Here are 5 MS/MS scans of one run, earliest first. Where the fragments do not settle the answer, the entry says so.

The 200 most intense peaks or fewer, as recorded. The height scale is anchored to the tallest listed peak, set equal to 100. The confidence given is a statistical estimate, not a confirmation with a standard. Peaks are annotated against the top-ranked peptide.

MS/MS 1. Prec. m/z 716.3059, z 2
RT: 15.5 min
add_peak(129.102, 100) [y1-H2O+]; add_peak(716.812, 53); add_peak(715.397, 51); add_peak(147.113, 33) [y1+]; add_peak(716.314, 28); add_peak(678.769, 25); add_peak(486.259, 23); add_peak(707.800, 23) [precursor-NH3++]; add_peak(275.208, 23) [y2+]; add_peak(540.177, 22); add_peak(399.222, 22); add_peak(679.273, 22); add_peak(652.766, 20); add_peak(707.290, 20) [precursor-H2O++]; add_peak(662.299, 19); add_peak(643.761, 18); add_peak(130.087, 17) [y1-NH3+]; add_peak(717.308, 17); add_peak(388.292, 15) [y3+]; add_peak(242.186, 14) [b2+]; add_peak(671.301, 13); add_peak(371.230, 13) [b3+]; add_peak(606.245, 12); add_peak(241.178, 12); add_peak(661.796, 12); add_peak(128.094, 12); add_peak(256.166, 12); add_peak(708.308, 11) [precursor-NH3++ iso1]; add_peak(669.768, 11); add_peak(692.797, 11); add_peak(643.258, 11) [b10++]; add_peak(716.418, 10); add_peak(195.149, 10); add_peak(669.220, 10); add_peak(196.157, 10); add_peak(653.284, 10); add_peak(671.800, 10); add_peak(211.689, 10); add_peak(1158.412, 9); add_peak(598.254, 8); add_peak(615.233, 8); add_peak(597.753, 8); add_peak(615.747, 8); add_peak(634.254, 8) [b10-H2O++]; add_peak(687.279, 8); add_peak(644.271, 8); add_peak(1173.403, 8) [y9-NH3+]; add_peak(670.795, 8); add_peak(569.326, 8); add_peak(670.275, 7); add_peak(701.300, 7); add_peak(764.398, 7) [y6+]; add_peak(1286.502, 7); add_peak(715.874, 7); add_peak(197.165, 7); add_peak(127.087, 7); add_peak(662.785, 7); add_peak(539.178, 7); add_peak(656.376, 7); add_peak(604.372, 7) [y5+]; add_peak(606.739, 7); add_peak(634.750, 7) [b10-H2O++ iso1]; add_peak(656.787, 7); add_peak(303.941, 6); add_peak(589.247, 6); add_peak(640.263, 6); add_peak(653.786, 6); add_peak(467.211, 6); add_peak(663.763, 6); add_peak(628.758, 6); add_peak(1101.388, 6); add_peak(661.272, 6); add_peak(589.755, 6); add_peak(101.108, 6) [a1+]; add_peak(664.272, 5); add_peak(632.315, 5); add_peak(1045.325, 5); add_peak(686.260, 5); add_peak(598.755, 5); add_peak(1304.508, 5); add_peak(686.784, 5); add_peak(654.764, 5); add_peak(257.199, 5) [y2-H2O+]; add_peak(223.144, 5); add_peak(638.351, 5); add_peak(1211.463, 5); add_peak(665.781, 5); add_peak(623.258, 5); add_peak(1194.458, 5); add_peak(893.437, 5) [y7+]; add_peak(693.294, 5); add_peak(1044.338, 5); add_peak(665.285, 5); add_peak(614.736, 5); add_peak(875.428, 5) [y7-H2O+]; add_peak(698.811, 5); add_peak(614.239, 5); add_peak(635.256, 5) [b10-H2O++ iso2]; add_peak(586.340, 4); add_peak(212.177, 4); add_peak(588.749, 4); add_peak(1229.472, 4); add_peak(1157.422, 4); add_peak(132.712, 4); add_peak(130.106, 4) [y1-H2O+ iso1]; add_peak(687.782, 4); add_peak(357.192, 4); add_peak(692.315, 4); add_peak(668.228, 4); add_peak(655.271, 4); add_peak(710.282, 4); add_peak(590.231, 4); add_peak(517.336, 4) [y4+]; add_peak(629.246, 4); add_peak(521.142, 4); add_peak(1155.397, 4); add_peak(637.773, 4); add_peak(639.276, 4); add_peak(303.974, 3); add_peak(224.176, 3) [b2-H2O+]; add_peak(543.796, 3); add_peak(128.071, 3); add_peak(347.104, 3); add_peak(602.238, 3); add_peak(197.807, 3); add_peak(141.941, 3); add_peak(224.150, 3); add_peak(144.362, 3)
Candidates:
#1 KLEDEC(cam)SELKK + an iron(III) ion in place of three protons (+52.911 Da) (site open) (90%)

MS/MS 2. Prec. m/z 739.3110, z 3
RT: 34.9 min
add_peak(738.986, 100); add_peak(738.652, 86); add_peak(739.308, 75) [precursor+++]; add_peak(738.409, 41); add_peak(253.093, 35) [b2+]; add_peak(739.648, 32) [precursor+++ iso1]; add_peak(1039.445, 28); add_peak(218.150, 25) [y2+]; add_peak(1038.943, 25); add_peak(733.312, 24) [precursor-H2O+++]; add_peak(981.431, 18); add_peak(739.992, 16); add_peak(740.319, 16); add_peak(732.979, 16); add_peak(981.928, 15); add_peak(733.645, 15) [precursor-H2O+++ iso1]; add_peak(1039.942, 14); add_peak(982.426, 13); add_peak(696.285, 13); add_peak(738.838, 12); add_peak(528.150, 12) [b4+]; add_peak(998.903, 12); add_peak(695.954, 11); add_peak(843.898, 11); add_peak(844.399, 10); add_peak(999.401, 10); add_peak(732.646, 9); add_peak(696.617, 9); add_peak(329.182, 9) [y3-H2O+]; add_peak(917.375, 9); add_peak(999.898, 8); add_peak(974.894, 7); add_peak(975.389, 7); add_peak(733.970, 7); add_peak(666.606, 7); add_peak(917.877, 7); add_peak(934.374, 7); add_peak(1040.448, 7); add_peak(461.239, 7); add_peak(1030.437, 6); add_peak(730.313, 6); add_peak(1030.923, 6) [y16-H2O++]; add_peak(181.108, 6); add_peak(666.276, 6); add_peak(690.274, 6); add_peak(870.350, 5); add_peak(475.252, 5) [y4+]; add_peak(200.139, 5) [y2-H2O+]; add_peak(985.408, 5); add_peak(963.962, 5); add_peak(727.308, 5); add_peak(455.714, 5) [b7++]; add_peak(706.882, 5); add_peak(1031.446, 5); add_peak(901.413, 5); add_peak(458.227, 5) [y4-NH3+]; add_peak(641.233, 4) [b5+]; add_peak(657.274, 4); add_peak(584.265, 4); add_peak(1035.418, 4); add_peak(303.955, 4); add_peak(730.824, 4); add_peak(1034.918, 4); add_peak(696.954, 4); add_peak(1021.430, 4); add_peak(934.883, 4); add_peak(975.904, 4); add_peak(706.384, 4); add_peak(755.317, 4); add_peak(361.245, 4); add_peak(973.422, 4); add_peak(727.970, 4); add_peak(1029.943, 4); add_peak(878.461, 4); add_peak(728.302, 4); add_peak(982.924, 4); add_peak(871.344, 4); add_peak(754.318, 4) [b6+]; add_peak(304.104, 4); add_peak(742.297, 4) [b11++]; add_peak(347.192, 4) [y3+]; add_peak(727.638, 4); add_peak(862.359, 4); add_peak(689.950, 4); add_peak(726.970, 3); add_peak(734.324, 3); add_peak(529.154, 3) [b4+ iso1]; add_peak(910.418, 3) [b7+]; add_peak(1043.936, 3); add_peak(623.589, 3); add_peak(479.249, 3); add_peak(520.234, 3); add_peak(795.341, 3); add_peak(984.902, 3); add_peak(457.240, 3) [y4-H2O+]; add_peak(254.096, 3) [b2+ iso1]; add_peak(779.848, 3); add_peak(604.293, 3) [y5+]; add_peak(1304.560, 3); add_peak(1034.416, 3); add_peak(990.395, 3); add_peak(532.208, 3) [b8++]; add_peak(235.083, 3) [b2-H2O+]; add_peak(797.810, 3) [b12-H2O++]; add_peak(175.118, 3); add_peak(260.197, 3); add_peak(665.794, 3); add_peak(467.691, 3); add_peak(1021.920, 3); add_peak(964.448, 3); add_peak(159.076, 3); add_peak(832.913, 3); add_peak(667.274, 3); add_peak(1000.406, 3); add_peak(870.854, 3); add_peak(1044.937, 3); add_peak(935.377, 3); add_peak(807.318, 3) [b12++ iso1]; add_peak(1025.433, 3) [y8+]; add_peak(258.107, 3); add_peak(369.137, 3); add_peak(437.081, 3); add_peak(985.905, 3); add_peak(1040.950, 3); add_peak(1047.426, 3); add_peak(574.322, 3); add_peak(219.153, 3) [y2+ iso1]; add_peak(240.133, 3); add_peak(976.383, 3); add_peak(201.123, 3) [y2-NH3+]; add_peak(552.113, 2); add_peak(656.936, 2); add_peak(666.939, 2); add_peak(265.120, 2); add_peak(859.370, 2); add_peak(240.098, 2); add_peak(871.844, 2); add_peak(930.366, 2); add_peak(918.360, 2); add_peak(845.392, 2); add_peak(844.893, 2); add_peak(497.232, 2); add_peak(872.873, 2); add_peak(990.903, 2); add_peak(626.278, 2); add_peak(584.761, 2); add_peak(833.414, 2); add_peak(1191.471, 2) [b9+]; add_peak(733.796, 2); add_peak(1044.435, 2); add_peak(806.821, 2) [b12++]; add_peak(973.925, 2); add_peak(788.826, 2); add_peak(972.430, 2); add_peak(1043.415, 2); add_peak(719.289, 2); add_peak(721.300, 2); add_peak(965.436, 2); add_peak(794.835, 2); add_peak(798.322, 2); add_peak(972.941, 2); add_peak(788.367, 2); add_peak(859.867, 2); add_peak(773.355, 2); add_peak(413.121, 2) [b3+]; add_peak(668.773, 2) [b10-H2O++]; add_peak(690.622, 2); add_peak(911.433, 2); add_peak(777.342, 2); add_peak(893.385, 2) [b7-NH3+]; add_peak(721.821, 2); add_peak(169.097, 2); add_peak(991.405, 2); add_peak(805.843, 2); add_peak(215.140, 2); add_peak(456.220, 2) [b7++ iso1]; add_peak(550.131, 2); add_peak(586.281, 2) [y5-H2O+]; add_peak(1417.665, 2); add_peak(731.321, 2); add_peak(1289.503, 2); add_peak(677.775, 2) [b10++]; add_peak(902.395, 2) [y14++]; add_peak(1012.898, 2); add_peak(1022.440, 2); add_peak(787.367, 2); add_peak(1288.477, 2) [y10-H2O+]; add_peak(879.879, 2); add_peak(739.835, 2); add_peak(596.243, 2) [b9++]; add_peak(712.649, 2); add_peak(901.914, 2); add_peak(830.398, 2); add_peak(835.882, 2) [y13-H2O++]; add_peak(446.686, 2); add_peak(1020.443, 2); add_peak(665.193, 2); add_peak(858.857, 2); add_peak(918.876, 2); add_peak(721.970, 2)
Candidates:
#1 HDC(cam)DLLREQYEEEQEAK plus an aluminium ion in place of three protons (+23.958 Da), site not determined (90%)

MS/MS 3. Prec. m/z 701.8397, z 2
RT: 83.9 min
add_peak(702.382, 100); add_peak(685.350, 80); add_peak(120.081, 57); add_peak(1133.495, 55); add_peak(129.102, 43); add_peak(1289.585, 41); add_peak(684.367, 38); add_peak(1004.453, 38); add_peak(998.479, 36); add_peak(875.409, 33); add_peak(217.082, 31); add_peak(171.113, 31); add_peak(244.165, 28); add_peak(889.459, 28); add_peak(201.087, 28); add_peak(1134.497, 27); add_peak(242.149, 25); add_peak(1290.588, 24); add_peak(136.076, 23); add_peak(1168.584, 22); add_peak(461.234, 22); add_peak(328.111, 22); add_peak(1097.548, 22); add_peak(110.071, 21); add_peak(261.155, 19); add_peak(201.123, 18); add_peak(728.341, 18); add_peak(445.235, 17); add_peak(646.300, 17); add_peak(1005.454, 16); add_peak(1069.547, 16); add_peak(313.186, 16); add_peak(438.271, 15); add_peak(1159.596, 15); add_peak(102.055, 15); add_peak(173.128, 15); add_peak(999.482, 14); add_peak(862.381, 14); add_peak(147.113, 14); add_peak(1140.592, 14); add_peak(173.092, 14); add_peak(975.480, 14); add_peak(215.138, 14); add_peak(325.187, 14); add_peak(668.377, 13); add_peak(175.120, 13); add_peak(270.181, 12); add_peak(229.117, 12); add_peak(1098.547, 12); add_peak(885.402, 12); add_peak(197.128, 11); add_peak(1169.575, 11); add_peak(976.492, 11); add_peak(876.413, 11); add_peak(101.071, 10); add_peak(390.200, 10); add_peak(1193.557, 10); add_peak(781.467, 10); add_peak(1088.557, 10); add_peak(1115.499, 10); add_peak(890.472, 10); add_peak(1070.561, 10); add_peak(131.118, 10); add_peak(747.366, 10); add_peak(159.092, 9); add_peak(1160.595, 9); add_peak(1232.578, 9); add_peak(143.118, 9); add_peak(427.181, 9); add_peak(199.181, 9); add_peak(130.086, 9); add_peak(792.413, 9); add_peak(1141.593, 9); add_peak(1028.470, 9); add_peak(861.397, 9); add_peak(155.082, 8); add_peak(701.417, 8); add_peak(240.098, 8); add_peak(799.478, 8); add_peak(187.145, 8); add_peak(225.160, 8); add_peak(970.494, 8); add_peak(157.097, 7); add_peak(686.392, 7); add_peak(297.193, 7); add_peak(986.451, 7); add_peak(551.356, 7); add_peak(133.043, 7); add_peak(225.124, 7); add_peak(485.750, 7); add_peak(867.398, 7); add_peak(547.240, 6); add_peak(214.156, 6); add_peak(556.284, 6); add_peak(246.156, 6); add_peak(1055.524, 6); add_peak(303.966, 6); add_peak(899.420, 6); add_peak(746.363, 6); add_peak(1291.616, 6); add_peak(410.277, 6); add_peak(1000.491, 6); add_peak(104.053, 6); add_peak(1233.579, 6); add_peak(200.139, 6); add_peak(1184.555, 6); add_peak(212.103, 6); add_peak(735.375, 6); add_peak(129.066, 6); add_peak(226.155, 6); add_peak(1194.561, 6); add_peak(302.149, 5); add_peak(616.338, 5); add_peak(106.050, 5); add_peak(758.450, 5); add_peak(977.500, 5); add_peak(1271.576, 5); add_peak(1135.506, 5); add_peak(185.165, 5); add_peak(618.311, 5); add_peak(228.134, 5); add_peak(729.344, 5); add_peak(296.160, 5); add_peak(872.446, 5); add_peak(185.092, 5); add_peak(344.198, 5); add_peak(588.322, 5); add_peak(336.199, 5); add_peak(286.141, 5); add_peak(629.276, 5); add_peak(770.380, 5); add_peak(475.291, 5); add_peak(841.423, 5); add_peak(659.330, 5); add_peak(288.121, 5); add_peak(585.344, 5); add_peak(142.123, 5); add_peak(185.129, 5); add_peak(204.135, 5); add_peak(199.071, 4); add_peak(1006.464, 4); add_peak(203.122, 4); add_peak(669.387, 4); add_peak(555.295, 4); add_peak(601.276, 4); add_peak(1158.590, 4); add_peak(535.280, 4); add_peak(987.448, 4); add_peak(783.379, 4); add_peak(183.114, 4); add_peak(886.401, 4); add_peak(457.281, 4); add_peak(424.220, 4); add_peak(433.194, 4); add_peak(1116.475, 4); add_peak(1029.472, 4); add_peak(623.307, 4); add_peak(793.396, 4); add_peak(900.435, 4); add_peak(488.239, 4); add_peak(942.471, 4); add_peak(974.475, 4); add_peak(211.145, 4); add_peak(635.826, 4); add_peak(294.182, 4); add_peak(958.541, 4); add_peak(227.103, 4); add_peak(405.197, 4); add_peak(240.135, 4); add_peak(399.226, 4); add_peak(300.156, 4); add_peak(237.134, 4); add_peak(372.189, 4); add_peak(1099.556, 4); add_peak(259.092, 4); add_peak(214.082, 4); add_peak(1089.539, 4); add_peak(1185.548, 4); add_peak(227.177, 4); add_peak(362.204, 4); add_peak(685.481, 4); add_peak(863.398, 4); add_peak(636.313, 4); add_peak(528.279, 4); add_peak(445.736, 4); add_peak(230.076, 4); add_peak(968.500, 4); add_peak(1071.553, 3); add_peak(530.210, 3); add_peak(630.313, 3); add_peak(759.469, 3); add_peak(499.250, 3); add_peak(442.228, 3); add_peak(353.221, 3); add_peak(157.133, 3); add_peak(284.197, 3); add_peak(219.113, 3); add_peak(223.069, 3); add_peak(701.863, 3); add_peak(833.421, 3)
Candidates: not identified

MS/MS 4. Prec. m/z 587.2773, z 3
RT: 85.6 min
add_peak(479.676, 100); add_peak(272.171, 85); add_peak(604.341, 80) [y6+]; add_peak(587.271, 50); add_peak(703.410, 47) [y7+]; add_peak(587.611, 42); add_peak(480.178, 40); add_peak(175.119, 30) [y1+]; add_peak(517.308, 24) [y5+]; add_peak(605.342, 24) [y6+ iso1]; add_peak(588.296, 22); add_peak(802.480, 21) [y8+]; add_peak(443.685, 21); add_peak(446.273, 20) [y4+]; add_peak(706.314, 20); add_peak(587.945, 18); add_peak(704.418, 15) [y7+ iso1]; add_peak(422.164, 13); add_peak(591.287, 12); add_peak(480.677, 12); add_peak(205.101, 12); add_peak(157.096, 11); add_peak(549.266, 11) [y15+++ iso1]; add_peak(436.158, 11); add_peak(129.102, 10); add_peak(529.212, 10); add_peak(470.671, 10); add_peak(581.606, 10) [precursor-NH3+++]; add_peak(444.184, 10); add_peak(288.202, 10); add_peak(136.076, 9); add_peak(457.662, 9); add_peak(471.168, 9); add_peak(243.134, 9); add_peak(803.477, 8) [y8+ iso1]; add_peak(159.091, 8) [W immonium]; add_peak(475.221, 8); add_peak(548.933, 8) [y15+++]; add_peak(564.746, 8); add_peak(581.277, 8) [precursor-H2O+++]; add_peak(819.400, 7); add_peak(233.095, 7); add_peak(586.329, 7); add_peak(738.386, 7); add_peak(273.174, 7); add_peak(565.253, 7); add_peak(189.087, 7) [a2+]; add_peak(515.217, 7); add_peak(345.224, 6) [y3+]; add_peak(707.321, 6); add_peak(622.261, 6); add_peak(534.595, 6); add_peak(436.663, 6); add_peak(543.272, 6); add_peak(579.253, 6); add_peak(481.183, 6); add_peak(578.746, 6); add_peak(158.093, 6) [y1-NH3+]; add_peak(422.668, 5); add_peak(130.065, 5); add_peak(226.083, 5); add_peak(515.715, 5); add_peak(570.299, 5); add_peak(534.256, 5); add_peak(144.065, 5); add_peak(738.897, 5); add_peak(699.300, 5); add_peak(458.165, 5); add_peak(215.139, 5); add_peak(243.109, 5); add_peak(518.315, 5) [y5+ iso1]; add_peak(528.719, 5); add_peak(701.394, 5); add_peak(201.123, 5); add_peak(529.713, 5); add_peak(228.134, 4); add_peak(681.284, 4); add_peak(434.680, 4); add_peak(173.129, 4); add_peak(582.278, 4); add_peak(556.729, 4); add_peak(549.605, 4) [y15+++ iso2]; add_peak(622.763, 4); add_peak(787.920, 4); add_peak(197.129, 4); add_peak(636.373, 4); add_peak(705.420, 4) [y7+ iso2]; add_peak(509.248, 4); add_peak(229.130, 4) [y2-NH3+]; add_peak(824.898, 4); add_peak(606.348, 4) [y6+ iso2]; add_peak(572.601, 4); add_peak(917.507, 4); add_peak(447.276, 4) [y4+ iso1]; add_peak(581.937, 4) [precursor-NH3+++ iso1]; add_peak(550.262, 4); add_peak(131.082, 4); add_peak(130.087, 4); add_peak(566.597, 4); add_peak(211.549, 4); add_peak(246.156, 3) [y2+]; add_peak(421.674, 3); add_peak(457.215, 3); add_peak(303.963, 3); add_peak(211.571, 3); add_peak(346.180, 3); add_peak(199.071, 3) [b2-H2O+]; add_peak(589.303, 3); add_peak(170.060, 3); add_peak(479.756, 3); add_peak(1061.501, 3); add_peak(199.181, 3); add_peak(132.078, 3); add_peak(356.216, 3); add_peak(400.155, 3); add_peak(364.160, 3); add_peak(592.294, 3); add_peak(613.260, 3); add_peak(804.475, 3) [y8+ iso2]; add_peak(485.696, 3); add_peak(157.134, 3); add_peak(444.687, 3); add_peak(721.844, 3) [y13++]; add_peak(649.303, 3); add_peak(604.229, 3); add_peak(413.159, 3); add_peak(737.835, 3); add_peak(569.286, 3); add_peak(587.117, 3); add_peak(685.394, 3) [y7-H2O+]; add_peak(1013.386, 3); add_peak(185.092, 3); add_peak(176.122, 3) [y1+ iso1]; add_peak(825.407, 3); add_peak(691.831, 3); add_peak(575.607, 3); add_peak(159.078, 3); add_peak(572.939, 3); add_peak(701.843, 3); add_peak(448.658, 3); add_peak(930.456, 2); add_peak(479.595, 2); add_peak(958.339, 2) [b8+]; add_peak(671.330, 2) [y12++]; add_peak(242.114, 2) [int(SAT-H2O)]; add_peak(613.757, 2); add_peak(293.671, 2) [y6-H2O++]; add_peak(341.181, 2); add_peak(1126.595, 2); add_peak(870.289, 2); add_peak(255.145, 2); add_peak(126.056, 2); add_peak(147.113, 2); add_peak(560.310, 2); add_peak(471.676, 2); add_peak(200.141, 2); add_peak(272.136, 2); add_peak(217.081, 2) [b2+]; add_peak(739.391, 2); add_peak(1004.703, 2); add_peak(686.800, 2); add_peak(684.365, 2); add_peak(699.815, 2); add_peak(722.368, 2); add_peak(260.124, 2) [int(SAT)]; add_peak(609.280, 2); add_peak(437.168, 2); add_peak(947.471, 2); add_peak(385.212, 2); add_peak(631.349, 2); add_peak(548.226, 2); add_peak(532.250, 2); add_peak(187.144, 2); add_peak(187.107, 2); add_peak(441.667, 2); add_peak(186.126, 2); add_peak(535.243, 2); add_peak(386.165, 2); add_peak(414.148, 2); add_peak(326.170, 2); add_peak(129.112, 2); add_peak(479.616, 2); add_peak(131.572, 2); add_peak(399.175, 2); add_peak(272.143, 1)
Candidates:
#1 DTTTTVWDVVSATVAR, carrying a calcium ion in place of two protons (+37.947 Da) at an undetermined site (90%)

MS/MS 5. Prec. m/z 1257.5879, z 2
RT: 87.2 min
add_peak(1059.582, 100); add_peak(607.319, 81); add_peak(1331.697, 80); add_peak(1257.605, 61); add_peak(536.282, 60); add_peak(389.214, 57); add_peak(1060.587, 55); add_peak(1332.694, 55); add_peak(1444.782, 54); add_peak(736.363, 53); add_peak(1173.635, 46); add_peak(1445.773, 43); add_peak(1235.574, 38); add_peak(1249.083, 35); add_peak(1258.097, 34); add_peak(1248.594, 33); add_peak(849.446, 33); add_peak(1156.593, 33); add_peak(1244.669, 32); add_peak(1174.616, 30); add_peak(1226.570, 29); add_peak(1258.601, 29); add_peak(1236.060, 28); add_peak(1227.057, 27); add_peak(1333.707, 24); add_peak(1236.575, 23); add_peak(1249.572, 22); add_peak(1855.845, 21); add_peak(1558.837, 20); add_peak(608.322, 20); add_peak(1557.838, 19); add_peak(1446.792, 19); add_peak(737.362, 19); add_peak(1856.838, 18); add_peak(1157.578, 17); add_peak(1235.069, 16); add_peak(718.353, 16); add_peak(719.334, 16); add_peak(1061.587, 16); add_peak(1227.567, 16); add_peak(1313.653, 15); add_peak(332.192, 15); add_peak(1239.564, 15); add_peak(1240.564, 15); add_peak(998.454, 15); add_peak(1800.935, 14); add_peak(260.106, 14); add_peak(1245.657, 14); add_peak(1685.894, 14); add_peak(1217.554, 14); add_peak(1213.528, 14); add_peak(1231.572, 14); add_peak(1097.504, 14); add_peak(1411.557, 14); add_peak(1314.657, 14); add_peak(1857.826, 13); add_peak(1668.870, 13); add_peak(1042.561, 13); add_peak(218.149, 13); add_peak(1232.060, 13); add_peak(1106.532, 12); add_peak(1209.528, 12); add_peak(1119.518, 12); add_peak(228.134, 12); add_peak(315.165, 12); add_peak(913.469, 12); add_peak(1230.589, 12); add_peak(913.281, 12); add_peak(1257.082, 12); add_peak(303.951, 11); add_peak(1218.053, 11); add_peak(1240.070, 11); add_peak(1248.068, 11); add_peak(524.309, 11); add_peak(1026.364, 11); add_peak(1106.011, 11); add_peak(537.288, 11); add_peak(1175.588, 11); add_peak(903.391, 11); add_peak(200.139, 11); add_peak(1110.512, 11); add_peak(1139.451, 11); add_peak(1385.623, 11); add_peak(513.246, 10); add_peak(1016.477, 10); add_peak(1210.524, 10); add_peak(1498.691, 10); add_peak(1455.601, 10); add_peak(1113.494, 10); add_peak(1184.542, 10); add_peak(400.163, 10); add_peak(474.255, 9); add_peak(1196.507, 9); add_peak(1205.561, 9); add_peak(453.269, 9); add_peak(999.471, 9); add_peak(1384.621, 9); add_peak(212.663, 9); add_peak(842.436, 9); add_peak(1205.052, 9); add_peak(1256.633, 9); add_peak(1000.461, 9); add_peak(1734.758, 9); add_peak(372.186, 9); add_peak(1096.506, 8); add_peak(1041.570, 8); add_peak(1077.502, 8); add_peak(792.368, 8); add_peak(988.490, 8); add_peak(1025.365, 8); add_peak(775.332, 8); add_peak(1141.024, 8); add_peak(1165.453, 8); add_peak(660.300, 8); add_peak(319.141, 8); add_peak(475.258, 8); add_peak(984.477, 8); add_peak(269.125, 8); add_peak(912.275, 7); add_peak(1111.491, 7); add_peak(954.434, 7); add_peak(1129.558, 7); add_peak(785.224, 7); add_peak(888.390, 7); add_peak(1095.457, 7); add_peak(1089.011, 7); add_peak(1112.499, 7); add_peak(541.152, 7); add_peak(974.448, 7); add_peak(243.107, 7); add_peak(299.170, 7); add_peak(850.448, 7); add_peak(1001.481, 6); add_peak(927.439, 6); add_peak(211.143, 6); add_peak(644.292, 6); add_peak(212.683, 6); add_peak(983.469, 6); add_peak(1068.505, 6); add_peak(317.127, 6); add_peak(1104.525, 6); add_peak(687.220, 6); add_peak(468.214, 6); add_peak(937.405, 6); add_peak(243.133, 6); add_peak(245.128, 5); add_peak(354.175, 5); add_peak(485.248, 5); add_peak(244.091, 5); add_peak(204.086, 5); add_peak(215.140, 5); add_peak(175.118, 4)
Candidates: no peptide assigned

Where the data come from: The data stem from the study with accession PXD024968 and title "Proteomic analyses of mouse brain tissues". Species of origin: Mus musculus. Digestion protease: trypsin. Fragmentation was carried out by HCD, with Q Exactive HF as the instrument.